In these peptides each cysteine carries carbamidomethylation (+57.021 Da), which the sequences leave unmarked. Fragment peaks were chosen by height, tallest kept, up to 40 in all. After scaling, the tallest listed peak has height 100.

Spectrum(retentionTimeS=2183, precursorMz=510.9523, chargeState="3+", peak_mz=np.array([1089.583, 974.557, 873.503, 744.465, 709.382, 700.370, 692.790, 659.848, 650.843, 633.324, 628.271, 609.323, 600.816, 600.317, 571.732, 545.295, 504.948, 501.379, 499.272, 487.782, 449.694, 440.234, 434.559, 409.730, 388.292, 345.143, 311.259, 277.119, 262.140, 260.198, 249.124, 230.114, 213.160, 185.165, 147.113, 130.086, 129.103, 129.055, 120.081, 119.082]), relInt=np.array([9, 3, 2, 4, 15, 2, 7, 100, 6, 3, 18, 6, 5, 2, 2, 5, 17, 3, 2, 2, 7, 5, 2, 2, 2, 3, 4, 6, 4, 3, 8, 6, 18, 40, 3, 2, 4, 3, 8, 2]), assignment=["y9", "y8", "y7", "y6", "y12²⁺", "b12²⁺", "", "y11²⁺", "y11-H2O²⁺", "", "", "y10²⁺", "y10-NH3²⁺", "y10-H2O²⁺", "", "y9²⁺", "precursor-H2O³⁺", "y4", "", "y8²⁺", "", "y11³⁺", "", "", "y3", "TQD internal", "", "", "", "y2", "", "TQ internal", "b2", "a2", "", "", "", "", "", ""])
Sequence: LVTQDTENELKKL
ID confidence: 99%
Modifications: none | Elemental formula: C66H115N17O24 | Calculated mass: 1529.8301 Da | Error: +3.3 ppm | Matched intensity: 75% | Residues whose order the peaks leave open: N8-E9

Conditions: Sample organism: Homo sapiens. These are HCD spectra.